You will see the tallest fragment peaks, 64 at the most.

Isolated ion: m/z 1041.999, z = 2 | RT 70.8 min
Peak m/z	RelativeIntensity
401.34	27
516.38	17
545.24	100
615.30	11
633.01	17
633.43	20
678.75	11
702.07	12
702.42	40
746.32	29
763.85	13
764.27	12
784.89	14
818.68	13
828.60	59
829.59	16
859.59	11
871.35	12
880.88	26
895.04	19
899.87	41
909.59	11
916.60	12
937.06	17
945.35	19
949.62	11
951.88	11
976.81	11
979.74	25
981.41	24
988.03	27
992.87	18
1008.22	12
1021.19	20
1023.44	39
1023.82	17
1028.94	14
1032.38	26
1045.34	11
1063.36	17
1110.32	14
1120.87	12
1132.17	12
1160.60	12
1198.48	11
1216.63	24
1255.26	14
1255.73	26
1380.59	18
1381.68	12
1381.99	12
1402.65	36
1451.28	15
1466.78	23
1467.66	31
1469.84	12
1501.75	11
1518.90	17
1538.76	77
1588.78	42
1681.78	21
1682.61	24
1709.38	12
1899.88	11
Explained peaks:
* 545.24 = y5
* 828.60 = y8 +PDA
* 1216.63 = y12
* 1402.65 = y14 +SV
* 702.07 = y14 2+
* 1501.75 = y15 +V
* 1588.78 = y16 +S
* 899.87 = y18 2+ +PL
* 949.62 = y19 2+ +V
* 1255.73 = b13
* 1467.66 = b15 +PD
* 1538.76 = b16 +A
* 1198.48 = y12-H2O
* 829.59 = y8 isotope
Match: ANVPLSVSVGESDPDAPPM(ox)GK
How sure: 0.90
Mods: oxidation on M19
Share of listed intensity explained: 37%
Bonds covered: 9 of 20
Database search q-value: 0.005
Neutral mass: 2081.983 Da
Residues the ladder does not order: A1-N2, P4-L5, S8-V9, G10-D13, P14-D15, P17-K21

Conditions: Sample source (organism): Prymnesium parvum. Conditions of this sample: strain: 12B1; material: lyophilized cell pellet; extract: tryptic peptides (urea/SDS lysate). Protease: trypsin. Note that the data were acquired on Orbitrap Fusion with CID fragmentation. Fragment masses are of low resolution, good to about 0.5 m/z.